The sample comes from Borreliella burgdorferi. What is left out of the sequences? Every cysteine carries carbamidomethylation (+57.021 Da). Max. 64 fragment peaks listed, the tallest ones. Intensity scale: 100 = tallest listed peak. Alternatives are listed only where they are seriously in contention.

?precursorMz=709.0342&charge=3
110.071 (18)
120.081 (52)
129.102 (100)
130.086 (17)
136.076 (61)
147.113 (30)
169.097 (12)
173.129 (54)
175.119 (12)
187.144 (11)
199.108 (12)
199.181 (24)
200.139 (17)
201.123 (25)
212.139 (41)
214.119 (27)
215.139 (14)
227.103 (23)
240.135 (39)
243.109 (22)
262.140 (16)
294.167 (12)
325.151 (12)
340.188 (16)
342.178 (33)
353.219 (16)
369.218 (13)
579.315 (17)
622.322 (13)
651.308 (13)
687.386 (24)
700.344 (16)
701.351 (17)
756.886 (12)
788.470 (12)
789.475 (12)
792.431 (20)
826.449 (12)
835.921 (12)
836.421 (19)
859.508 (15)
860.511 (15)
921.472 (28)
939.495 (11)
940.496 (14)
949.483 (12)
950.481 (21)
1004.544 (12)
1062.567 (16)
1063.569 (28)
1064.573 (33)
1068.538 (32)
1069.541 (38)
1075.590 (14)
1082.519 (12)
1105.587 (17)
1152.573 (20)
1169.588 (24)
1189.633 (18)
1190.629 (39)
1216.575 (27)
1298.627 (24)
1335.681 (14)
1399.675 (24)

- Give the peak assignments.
  y1 +K 147.11; y5 622.32; y7 +AV 792.43; y8 +E 921.47; y9 +F 1068.54; y10 +T 1169.59; y11 +E 1298.63; y12 +T 1399.68; y12++ 700.34; y13++ +L 756.89; y15++ +GT 835.92; b2 +VN 214.12; b3 +Q 342.18; y1-H2O 129.10; y1-NH3 130.09; y9-CH4SO 1004.54; y10-CH4SO 1105.59; y10-NH3 1152.57; y12-CH4SO 1335.68; b3-NH3 325.15; Imm-F 120.08; y15++ iso1 836.42; y9 iso1 1069.54

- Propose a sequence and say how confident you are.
  VNQIGTLTETFEAVEM[Oxidation]AKK
ID confidence: near certain
Alternative assignments: none

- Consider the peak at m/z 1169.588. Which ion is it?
  The peak at m/z 1169.588 belongs to y10, i.e. the last 10 residues (TFEAVEMAKK), charge 1+.

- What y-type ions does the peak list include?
  y1, y5, y7, y8, y9, y10, y11, y12, y13 and y15.

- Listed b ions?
  b2 and b3.